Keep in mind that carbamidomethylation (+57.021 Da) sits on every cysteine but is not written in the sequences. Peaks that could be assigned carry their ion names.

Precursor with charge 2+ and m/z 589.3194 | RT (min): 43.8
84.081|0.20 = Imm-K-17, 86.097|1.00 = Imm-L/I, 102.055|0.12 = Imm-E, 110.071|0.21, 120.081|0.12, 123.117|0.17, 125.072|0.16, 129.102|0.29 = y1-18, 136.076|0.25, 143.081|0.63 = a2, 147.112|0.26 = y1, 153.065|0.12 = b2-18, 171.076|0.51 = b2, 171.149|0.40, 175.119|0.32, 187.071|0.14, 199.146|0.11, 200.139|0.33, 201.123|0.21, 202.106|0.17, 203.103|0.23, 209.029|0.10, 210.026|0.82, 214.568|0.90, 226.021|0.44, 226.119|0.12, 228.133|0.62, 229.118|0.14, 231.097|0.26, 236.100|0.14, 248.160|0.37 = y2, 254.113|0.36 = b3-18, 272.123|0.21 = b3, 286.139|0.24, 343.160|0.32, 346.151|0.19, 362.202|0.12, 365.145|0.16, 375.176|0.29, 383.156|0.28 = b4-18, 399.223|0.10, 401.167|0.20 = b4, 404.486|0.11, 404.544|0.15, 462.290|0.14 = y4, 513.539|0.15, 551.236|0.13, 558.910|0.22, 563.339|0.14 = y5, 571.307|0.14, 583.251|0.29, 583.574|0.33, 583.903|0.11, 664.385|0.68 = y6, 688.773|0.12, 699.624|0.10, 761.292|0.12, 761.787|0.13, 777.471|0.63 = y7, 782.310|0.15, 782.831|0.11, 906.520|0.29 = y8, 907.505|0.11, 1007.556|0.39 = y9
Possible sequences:
1. [+42.0106]-GATEITTTITK (confidence 80%)
2. anything else (confidence 20%)

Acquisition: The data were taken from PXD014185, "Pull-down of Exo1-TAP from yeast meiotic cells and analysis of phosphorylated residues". Origin (species): Saccharomyces cerevisiae. Experimental condition: strain: VBD2070; material: meiotic cells; genotype: ndt80 deletion, Exo1-TAP, inducible CDC5; treatment: CDC5 induction; time: 8 h 15 min in meiosis (1 h 15 min after CDC5 induction); medium: sporulation medium; extract: Exo1-TAP pull-down, excised gel band. Enzymatic digestion was performed using trypsin. The instrument was Q Exactive HF-X, and the fragmentation method was HCD.